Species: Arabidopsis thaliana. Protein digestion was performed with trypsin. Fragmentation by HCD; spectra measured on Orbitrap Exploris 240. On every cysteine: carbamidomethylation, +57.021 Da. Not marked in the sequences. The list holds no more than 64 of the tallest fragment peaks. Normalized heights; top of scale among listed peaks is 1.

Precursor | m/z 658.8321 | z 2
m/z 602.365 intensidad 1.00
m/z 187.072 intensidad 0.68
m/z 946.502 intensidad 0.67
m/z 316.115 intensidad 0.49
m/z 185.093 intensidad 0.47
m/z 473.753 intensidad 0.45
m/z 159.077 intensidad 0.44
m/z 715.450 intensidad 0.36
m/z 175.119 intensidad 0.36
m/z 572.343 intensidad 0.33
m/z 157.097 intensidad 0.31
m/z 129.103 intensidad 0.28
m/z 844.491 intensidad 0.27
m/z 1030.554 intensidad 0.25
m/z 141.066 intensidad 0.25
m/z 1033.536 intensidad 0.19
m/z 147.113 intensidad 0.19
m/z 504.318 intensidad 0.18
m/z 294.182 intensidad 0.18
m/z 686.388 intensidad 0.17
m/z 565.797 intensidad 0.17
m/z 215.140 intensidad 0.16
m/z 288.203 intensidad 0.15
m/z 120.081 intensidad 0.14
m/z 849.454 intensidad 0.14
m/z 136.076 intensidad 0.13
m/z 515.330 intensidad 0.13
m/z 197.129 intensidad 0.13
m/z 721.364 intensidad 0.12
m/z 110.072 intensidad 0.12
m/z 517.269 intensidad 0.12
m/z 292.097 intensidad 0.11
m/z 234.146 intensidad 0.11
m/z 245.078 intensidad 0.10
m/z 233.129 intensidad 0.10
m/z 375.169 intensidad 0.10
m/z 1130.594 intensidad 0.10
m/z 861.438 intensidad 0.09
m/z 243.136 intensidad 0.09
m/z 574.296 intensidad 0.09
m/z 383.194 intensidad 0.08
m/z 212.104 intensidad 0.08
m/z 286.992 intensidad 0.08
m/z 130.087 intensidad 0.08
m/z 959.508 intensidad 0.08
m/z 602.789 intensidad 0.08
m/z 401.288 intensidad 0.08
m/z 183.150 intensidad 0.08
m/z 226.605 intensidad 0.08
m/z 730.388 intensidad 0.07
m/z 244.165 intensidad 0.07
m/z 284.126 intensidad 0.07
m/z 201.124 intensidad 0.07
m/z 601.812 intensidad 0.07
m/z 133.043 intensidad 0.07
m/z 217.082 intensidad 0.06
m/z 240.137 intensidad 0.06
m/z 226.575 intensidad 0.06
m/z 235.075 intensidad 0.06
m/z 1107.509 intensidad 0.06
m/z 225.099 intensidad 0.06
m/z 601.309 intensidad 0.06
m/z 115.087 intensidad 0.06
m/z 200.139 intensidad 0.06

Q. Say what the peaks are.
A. 147.11 y1 +K; 234.15 y2 +S; 572.34 y5 +PLQ; 686.39 y6 +N; 849.45 y7 +Y; 946.50 y8 +P; 473.75 y8^2; 1033.54 y9 +S; 517.27 y9^2; 1130.59 y10 +P; 565.80 y10^2; 601.31 y11^2 +A; 187.07 b2 +DA; 284.13 b3 +P; 129.10 y1-18; 130.09 y1-17; 159.08 a2; 375.17 internal-PYN; 136.08 imm Y; 601.81 y11^2 iso1

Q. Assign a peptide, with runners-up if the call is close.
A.
  DAPSPYNPLQSK | 99%

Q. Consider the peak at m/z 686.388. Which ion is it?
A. Ion y6 is the peak at m/z 686.388: the last 6 residues (NPLQSK), charge 1+.